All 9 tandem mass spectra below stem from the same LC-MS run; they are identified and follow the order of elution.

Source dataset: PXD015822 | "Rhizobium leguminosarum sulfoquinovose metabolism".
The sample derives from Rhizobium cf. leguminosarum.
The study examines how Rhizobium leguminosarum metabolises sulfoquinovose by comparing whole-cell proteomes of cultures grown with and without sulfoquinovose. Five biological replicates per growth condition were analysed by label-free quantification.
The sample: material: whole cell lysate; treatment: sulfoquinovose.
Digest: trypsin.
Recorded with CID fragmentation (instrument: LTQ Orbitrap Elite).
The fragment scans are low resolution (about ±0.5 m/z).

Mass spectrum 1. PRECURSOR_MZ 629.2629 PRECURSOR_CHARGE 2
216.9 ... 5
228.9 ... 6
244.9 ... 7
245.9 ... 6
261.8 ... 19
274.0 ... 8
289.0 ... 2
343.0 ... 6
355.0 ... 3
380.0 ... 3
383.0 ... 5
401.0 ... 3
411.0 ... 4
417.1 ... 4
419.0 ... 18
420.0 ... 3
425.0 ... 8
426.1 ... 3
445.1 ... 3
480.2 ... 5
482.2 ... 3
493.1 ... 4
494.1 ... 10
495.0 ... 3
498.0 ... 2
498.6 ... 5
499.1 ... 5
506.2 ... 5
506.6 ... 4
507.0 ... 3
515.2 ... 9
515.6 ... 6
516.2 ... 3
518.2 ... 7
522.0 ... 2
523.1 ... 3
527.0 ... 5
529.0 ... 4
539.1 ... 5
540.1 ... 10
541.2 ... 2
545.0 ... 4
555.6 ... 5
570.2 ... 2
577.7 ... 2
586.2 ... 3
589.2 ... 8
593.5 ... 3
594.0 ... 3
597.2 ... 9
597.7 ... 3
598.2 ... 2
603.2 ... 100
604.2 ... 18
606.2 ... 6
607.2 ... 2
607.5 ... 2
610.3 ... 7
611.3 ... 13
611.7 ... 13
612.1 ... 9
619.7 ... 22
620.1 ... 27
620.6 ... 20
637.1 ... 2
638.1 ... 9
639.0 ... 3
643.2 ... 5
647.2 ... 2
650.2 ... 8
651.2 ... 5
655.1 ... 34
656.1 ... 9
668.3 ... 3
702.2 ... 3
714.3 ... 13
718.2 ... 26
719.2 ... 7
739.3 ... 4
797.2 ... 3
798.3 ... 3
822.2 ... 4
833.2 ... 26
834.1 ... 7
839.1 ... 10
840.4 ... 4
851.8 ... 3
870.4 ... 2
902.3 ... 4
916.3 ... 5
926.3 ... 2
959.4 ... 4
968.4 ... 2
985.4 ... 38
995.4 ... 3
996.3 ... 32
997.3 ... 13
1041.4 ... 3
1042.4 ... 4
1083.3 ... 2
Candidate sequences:
  FNYDDPSPM[+15.9949]R [confident, 99%]
Modified residues: oxidation on M9
Chemical formula: C54H76N14O19S
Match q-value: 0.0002
What each peak is: 603.2 (y5); 655.1 (b5); 996.3 (y8); 620.1 (parent-H2O^2+); 718.2 (y6); 833.2 (y7); 604.2 (y5 M+1); 419.0 (y3); 997.3 (y8 M+1); 540.1 (b4); 839.1 (b7); 656.1 (b5 M+1); 638.1 (b5-NH3); 425.0 (b3); 719.2 (y6 M+1); 244.9 (b2-NH3); 834.1 (y7 M+1); 506.2 (y4); 822.2 (b7-NH3); 426.1 (b3 M+1); 523.1 (b4-NH3); 420.0 (y3 M+1); 639.0 (b5-NH3 M+1); 541.2 (b4 M+1); 637.1 (b5-H2O); 522.0 (b4-H2O); 1083.3 (b9)

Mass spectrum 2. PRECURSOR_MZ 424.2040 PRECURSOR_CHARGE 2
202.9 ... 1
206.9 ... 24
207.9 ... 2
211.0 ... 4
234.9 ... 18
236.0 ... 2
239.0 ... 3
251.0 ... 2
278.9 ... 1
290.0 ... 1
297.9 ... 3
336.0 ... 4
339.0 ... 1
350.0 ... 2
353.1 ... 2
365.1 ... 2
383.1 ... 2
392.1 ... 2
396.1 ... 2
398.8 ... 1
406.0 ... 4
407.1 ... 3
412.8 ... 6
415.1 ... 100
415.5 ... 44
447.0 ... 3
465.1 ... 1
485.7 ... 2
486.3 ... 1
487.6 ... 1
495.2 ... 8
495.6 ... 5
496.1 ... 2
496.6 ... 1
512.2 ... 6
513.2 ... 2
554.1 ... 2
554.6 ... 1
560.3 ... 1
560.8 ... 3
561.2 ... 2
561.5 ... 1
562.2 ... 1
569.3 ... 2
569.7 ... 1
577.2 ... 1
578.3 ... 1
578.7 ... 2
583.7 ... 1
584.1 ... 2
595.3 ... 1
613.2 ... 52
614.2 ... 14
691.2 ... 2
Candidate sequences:
  SFTFAM[+15.9949]K [probable, 95%]
Modified residues: oxidation on M6
Chemical formula: C39H58N8O11S
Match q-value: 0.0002
What each peak is: 415.1 (parent-H2O^2+); 613.2 (y5); 206.9 (a2); 234.9 (b2); 614.2 (y5 M+1); 495.2 (y4-NH3); 512.2 (y4); 336.0 (b3); 513.2 (y4 M+1)

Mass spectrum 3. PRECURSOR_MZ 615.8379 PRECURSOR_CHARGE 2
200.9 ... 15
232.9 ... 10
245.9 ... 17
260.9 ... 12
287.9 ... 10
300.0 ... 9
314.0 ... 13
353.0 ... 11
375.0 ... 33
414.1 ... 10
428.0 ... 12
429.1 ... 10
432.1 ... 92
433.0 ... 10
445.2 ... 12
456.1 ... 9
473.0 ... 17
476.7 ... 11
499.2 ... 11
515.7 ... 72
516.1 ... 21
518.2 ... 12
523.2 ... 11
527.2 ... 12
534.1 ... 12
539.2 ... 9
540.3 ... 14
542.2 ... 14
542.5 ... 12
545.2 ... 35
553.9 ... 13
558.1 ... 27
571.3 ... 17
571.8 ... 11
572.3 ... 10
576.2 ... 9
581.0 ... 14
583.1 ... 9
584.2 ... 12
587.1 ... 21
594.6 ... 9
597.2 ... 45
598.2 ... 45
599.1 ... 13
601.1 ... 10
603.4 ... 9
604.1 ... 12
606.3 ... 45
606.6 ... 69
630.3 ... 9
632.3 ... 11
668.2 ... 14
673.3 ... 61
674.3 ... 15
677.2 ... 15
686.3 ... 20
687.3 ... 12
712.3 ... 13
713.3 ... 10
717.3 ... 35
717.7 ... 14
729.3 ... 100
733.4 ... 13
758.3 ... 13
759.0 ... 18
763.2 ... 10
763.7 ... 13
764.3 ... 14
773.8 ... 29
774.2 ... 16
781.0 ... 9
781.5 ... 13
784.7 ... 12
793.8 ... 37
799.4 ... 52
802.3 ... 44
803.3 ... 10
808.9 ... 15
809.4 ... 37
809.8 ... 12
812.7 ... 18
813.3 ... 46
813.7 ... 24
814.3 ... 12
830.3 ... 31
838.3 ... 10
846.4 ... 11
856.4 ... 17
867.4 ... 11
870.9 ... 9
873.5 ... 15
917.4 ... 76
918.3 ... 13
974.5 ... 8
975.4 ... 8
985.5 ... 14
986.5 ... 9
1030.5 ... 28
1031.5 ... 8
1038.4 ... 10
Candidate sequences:
  SLIDEGAIGSLR [confident, 99%]
Modified residues: none
Chemical formula: C52H91N15O19
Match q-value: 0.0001
What each peak is: 432.1 (y4); 917.4 (y9); 515.7 (y10^2+); 606.6 (parent-H2O^2+); 673.3 (y7); 799.4 (b8); 802.3 (y8); 545.2 (y5); 375.0 (y3); 1030.5 (y10); 558.1 (b5); 856.4 (b9); 674.3 (y7 M+1); 668.2 (b7-H2O); 540.3 (b5-H2O); 314.0 (b3); 918.3 (y9 M+1); 527.2 (y5-H2O); 838.3 (b9-H2O); 429.1 (b4); 433.0 (y4 M+1); 1038.4 (b11-H2O); 414.1 (y4-H2O); 803.3 (y8 M+1); 1031.5 (y10 M+1)

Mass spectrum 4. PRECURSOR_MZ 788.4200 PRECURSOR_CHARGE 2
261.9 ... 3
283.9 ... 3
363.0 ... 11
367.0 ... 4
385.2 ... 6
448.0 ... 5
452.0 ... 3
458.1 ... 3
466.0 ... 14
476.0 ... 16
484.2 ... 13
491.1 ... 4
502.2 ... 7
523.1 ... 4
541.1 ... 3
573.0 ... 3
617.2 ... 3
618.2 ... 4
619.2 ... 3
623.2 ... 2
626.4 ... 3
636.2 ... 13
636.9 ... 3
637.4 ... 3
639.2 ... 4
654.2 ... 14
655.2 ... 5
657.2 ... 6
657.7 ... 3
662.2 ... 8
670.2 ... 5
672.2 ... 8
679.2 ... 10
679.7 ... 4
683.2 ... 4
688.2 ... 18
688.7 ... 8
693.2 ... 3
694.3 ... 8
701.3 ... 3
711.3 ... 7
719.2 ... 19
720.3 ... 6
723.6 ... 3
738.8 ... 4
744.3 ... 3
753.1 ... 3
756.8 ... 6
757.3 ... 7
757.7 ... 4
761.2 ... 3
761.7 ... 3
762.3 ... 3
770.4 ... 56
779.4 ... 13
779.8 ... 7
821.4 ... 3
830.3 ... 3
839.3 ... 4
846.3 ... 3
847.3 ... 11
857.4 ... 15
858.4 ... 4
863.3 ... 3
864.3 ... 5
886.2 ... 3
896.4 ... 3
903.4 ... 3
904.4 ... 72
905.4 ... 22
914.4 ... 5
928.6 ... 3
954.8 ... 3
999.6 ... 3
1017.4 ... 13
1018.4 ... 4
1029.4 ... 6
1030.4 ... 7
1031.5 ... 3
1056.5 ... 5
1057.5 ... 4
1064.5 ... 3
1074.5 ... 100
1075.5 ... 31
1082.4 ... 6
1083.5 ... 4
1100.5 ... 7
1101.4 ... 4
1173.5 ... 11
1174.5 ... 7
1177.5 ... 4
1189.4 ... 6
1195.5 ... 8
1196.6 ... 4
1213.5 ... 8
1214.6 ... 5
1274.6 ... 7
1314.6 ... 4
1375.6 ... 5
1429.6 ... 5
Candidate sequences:
  VTTTVGLGQGWLTDK [confident, 99%]
Modified residues: none
Chemical formula: C70H114N18O23
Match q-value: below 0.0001
What each peak is: 1074.5 (y10); 904.4 (y8); 1075.5 (y10 M+1); 905.4 (y8 M+1); 719.2 (y6); 688.2 (y13^2+); 476.0 (y4); 857.4 (b9); 654.2 (b7-H2O); 779.4 (parent-H2O^2+); 484.2 (b5-H2O); 1017.4 (y9); 847.3 (y7); 1173.5 (y11); 363.0 (y3); 679.2 (y13-H2O^2+); 1213.5 (b12); 672.2 (b7); 662.2 (y5); 1195.5 (b12-H2O); 1274.6 (y12); 1100.5 (b11); 502.2 (b5); 1174.5 (y11 M+1); 711.3 (b8-H2O); 385.2 (b4-H2O); 1082.4 (b11-H2O); 720.3 (y6 M+1); 655.2 (b7-H2O M+1); 1056.5 (y10-H2O); 1214.6 (b12 M+1); 1375.6 (y13); 1429.6 (b14); 914.4 (b10); 839.3 (b9-H2O); 1314.6 (b13); 1101.4 (b11 M+1); 858.4 (b9 M+1); 1057.5 (y10-H2O M+1); 1018.4 (y9 M+1); 458.1 (y4-H2O); 830.3 (y7-NH3); 896.4 (b10-H2O); 541.1 (b6-H2O)

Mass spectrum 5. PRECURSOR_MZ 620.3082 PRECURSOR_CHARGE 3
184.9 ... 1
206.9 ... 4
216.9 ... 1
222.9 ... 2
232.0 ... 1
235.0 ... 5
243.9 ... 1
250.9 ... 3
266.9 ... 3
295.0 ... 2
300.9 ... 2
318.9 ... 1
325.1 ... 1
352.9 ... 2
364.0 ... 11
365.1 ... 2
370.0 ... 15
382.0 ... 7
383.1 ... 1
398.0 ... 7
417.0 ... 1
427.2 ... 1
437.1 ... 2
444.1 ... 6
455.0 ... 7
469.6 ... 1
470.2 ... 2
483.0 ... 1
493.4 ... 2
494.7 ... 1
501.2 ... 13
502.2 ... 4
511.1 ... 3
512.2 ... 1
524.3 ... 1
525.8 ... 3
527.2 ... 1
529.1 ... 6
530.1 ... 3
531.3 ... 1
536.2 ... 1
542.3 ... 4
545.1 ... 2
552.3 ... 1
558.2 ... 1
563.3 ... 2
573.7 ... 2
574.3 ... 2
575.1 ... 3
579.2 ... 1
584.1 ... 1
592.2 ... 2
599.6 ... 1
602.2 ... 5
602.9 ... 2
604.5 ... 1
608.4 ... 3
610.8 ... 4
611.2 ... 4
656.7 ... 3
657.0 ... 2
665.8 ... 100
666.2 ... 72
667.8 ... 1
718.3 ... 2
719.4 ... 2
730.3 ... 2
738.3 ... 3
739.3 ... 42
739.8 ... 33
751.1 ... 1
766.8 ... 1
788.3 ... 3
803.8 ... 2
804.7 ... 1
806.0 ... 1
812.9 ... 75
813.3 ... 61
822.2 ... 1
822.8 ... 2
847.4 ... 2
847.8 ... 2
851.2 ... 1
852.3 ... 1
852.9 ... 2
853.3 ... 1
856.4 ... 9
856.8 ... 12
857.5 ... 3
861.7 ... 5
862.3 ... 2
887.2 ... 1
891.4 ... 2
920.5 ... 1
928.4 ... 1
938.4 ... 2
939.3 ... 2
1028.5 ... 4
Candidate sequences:
  FSFFPSGTHLYTLEGR [confident, 99%]
Modified residues: none
Chemical formula: C88H123N21O24
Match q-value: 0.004
What each peak is: 665.8 (y12^2+); 812.9 (y14^2+); 739.3 (y13^2+); 370.0 (y6^2+); 501.2 (a4); 856.8 (y15^2+); 364.0 (b3-H2O or y9^3+); 382.0 (b3); 529.1 (b4); 235.0 (b2); 511.1 (b4-H2O); 738.3 (y6); 530.1 (b4 M+1); 383.1 (b3 M+1); 512.2 (b4-H2O M+1)

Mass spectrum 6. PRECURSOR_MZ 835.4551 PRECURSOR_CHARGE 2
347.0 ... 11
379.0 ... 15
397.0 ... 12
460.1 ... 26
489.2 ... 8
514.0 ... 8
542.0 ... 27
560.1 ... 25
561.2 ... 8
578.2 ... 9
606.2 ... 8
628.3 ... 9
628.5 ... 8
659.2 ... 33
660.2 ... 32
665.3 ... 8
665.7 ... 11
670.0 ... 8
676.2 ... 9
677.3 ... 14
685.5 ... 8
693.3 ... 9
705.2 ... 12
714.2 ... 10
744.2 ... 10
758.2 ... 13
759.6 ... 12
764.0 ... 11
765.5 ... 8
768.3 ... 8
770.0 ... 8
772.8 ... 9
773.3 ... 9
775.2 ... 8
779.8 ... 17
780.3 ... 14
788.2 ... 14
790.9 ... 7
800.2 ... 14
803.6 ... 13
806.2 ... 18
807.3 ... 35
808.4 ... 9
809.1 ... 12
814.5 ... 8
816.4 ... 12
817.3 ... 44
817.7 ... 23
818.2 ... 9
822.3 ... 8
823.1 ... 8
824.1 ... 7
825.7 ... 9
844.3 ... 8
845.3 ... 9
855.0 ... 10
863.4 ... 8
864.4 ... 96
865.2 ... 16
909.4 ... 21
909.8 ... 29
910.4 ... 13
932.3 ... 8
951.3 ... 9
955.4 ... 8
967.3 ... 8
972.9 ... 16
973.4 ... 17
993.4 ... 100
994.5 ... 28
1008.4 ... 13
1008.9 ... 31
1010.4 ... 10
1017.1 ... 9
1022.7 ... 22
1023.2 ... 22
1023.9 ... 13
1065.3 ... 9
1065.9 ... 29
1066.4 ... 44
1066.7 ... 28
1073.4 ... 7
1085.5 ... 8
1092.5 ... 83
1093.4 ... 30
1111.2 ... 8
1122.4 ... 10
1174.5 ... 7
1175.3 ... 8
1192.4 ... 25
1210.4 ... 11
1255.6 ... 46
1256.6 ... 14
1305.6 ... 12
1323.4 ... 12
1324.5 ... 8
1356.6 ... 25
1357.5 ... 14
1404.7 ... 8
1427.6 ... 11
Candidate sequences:
  EIATYVEGFTVIVTK [confident, 99%]
Modified residues: none
Chemical formula: C78H124N16O24
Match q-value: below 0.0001
What each peak is: 993.4 (y9); 864.4 (y8); 1092.5 (y10); 1255.6 (y11); 807.3 (y7); 659.2 (b6-H2O); 1093.4 (y10 M+1); 994.5 (y9 M+1); 460.1 (y4); 1192.4 (b11-H2O); 1356.6 (y12); 560.1 (b5-H2O); 806.2 (b7); 865.2 (y8 M+1); 1256.6 (y11 M+1); 677.3 (b6); 1357.5 (y12 M+1); 788.2 (b7-H2O); 1305.6 (b12-H2O); 397.0 (b4-H2O); 1427.6 (y13); 1210.4 (b11); 347.0 (y3); 1010.4 (b9); 714.2 (y13^2+); 578.2 (b5); 808.4 (y7 M+1); 628.3 (y11^2+); 845.3 (b8-H2O); 561.2 (b5-H2O M+1); 1111.2 (b10)

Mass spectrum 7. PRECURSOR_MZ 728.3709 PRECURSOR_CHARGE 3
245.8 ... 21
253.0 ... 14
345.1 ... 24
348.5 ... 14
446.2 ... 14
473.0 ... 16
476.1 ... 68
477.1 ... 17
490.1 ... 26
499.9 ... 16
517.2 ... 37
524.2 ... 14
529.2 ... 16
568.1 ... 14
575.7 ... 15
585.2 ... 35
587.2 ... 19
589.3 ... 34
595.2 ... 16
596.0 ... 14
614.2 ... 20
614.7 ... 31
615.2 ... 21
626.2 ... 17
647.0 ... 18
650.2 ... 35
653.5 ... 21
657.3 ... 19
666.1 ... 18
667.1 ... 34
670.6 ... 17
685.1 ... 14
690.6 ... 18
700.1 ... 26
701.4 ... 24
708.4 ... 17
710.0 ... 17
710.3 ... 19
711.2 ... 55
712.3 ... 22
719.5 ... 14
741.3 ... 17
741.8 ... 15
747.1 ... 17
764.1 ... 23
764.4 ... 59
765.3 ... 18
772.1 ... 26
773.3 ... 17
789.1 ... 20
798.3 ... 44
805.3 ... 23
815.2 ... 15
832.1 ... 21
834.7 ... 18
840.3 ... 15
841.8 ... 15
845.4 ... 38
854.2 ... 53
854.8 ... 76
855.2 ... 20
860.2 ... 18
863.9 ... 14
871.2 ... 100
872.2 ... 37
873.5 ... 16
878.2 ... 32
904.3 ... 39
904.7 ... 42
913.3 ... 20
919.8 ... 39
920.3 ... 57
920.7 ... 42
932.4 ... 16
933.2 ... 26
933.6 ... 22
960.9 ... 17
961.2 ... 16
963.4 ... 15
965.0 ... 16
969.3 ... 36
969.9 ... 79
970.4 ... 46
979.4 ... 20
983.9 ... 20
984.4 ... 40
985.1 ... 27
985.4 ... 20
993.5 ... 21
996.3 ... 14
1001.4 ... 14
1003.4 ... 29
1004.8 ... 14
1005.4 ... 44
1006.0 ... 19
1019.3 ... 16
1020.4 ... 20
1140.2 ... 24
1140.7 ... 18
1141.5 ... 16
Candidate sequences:
  HDLIDAVLTSDADDLLMVAR [confident, 99%]
Modified residues: none
Chemical formula: C93H155N25O33S
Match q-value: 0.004
What each peak is: 969.9 (b18^2+); 854.8 (b16^2+); 476.1 (y4); 764.4 (b7); 920.3 (b17^2+); 1005.4 (b19^2+); 798.3 (b15^2+); 589.3 (y5); 1003.4 (y9); 345.1 (y3); 710.3 (y13^2+); 765.3 (b7 M+1); 477.1 (y4 M+1); 741.3 (b14^2+); 626.2 (b12^2+); 932.4 (y8); 253.0 (b2)

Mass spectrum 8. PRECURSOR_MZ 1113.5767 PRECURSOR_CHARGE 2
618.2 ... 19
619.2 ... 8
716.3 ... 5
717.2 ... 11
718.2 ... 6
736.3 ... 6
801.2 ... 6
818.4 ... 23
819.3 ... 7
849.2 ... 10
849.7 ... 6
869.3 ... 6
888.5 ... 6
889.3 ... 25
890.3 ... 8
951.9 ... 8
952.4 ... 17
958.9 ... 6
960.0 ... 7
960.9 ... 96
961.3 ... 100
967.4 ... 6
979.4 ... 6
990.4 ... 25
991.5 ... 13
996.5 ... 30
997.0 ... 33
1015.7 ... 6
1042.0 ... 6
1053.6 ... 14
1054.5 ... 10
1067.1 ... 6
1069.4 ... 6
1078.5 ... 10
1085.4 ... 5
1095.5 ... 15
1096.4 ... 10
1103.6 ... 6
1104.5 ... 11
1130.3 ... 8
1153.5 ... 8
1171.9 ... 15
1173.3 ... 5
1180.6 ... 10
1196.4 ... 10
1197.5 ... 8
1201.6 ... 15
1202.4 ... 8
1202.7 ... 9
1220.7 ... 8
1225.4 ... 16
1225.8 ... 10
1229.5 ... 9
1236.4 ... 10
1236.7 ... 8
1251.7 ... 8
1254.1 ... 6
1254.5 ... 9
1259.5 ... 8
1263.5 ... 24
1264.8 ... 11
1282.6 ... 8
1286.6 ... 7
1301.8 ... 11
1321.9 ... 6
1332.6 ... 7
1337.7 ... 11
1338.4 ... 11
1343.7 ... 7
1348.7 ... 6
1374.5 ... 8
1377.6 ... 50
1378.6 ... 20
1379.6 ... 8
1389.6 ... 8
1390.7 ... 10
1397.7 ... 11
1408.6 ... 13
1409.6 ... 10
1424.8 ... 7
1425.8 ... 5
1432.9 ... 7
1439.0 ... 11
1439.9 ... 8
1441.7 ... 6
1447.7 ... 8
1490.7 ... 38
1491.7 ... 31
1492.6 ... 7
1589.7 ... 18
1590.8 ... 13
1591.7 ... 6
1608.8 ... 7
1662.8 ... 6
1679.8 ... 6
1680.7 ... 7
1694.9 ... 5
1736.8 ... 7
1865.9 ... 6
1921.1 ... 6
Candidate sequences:
  AYAPSFVLNC[+57.0215]LTATVASVVDK [confident, 99%]
Modified residues: carbamidomethylation on C10
Chemical formula: C100H160N24O31S
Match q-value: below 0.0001
What each peak is: 961.3 (y18^2+); 1377.6 (y13); 1490.7 (y14); 997.0 (y19^2+); 1491.7 (y14 M+1); 990.4 (y10); 889.3 (y9); 1263.5 (y12); 818.4 (y8); 1378.6 (y13 M+1); 618.2 (y6); 1589.7 (y15); 1590.8 (y15 M+1); 991.5 (y10 M+1); 1408.6 (b13); 717.2 (y7); 1104.5 (parent-H2O^2+); 849.2 (b8); 1236.4 (b11); 1409.6 (b13 M+1); 1078.5 (y20^2+); 1390.7 (b13-H2O); 951.9 (y18-H2O^2+); 890.3 (y9 M+1); 1736.8 (y16); 1608.8 (b15); 819.3 (y8 M+1); 1680.7 (b16 M+1); 1103.6 (y11); 801.2 (y8-NH3); 1662.8 (b16-NH3); 1679.8 (b16); 736.3 (b7); 1865.9 (b18); 1085.4 (y11-H2O)

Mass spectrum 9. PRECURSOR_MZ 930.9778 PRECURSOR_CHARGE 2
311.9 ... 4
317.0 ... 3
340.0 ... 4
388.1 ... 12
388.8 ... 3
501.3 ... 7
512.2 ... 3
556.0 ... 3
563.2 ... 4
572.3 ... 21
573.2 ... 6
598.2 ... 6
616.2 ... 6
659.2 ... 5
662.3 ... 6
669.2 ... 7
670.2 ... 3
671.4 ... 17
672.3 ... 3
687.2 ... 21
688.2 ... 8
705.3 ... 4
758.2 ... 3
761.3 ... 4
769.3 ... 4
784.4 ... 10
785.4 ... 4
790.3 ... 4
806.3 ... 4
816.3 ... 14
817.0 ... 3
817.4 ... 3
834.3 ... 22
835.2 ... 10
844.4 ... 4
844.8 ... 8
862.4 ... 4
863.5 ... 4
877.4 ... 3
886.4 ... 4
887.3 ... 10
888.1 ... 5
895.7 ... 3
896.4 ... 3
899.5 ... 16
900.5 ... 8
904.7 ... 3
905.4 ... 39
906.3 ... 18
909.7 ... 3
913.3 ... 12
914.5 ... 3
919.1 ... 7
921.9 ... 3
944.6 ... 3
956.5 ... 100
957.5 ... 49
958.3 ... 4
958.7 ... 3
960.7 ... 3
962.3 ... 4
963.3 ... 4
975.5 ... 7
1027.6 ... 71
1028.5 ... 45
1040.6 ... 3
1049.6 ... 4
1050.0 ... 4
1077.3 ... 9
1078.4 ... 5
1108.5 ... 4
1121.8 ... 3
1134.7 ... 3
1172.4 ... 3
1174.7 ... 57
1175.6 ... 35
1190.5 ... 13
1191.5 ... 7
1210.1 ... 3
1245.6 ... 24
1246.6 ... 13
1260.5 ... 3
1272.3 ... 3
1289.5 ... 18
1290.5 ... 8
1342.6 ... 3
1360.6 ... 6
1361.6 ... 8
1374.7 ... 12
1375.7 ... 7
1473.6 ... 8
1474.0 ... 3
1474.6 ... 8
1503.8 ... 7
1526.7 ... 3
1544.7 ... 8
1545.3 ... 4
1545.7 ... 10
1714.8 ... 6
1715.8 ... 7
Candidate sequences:
  EDIEEAFAGDIVALAGLK [confident, 99%]
Modified residues: none
Chemical formula: C83H133N19O29
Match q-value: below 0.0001
What each peak is: 956.5 (y10); 1027.6 (y11); 1174.7 (y12); 957.5 (y10 M+1); 1028.5 (y11 M+1); 905.4 (b8); 1175.6 (y12 M+1); 1245.6 (y13); 834.3 (b7); 687.2 (b6); 572.3 (y6); 1289.5 (b12); 906.3 (b8 M+1); 671.4 (y7); 899.5 (y9); 816.3 (b7-H2O); 1190.5 (b11); 1246.6 (y13 M+1); 1374.7 (y14); 388.1 (y4); 887.3 (b8-H2O); 784.4 (y8); 835.2 (b7 M+1); 1077.3 (b10); 1290.5 (b12 M+1); 1473.6 (b14); 688.2 (b6 M+1); 1544.7 (b15); 900.5 (y9 M+1); 501.3 (y5); 669.2 (b6-H2O); 1375.7 (y14 M+1); 1191.5 (b11 M+1); 1503.8 (y15); 1360.6 (b13); 616.2 (b5); 598.2 (b5-H2O); 573.2 (y6 M+1); 659.2 (a6); 888.1 (b8-H2O M+1); 1078.4 (b10 M+1); 962.3 (b9); 785.4 (y8 M+1); 340.0 (b3-H2O); 806.3 (a7); 317.0 (y3); 672.3 (y7 M+1); 1342.6 (b13-H2O); 921.9 (parent-H2O^2+); 670.2 (b6-H2O M+1); 1172.4 (b11-H2O); 1526.7 (b15-H2O)